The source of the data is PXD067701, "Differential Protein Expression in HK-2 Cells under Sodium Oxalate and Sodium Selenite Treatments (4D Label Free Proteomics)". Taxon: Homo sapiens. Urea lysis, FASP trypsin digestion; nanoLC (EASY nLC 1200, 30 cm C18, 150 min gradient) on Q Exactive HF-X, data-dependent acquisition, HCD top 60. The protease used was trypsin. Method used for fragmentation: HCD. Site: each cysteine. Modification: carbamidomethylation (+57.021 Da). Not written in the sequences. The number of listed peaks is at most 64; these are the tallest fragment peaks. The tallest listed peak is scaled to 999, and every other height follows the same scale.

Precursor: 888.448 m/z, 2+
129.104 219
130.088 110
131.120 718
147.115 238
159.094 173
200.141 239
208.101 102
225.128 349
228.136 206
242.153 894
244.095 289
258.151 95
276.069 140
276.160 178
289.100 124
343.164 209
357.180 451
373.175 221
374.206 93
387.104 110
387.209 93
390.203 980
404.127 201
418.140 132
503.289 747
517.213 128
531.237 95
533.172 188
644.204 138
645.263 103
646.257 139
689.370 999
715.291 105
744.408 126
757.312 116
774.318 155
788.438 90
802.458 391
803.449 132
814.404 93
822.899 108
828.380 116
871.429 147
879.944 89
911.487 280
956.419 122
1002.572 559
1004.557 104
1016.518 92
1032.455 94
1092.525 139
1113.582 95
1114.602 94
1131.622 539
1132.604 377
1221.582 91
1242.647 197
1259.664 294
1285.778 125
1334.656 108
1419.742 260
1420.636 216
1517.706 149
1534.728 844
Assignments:
- y1 +K, 147.115
- y2 +E, 276.160
- y3 +N, 390.203
- y4 +I, 503.289
- y5 +W, 689.370
- y6 +L, 802.458
- y8 +LS, 1002.572
- y9 +E, 1131.622
- y10 +Q, 1259.664
- y12 +DC, 1534.728
- b2 +LQ, 242.153
- b3 +D, 357.180
- b4 +C, 517.213
- b6 +QE, 774.318
- y1-H2O, 129.104
- y1-NH3, 130.088
- y2-H2O, 258.151
- y3-NH3, 373.175
- y9-NH3, 1114.602
- y10-NH3, 1242.647
- y12-NH3, 1517.706
- y13-H2O 2+, 822.899
- b2-NH3, 225.128
- b8-H2O, 956.419
- IN-CO internal, 200.141
- IN internal, 228.136
- QD internal, 244.095
- DC internal, 276.069
- CQ internal, 289.100
- SLW internal, 387.209
- QDC internal, 404.127
- DCQE internal, 533.172
- imm(W), 159.094
Sequence: LQDCQELSLWINEK
How sure: firm
Modifications: only the fixed ones
Formula: C77H122N20O26S
Monoisotopic mass: 1774.8560 Da
Bond coverage: 11 of 13
Source protein: Spectrin beta chain, non-erythrocytic 1 (SPTBN1, Q01082)
Residues: 1281-1294
Cleavage: one end was not made by the enzyme